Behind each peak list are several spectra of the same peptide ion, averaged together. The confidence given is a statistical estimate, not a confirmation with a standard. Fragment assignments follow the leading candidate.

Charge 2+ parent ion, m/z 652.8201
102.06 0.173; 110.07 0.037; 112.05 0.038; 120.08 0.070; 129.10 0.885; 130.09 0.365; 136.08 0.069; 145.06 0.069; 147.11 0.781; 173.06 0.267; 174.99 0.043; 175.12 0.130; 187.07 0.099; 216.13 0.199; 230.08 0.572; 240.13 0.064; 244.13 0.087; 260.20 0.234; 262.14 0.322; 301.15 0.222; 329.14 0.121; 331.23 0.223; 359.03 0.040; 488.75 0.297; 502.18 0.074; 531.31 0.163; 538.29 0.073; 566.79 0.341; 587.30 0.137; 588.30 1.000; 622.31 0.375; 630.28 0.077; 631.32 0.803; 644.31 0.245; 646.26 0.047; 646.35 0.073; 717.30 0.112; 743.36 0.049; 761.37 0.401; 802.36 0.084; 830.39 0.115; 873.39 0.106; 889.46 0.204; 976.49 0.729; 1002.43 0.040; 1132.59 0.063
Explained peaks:
147.11  y1
260.20  y2
331.23  y3
531.31  y5
761.37  y7
889.46  y8
976.49  y9
488.75  y9²⁺
538.29  y10²⁺
1132.59  y11
566.79  y11²⁺
173.06  b1
230.08  b2
329.14  b3
129.10  y1-H2O
130.09  y1-NH3
743.36  y7-H2O
145.06  a1
301.15  a3
644.31  parent-NH3²⁺
187.07  internal DA
216.13  internal SK
244.13  internal KD
102.06  imm(E)
Top candidate: [Carbamyl]-EGVSKDDAEALK [99%]
Mods: carbamylation on the N-terminus
Elemental formula: C53H89N15O23
Matched intensity: 64%
Species: Escherichia coli

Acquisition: Organism: Escherichia coli. For these spectra the fragmentation method was HCD.